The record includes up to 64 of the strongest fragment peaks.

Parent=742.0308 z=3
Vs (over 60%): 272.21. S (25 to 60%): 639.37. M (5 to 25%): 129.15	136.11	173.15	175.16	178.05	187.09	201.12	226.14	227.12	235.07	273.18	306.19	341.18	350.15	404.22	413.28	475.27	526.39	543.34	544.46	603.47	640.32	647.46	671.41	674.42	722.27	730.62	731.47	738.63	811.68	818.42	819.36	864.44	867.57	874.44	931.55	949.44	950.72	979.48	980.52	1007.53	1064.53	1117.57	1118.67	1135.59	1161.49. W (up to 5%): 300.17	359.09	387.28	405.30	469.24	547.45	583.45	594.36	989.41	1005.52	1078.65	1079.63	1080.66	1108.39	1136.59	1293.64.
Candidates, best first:
1. AARNPEPQDQGELFQGVDPR: 99%
Chemical formula: C94H146N30O33 | Monoisotopic mass: 2223.0669 Da | Intensity explained: 48% | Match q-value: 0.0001 | From protein: Neurosecretory protein VGF (Vgf, Q0VGU4) | Position in protein: 62-81 | Organism: Mus musculus | Stretches of unproven order: A1-N4, P5-E6, P7-Q8, G11-E12, G16-V17
Peak identities: y(1) 175.16; y(2) 272.21; y(3) 387.28; b(4) 413.28; y(4)-NH3 469.24; y(5)-NH3 526.39; y(5) 543.34; y(5) iso1 544.46; b(6) 639.37; b(6) iso1 640.32; b(12)^2 647.46; y(6) 671.41; y(7) 818.42; y(7) iso1 819.36; b(8) 864.44; y(8) 931.55; b(9) 979.48; b(9) iso1 980.52; y(10) 1117.57; y(10) iso1 1118.67; b(12) 1293.64

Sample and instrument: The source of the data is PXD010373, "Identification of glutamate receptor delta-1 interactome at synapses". The sample analysed here came from Mus musculus. The sample: strain: Swiss; material: brain synaptic membrane fraction; time: postnatal day 15; extract: immunoprecipitation, on-bead tryptic digest. The protease here was trypsin. Spectra from Orbitrap Fusion Lumos, fragmentation method HCD. The fragment scans are low resolution (about ±0.5 m/z).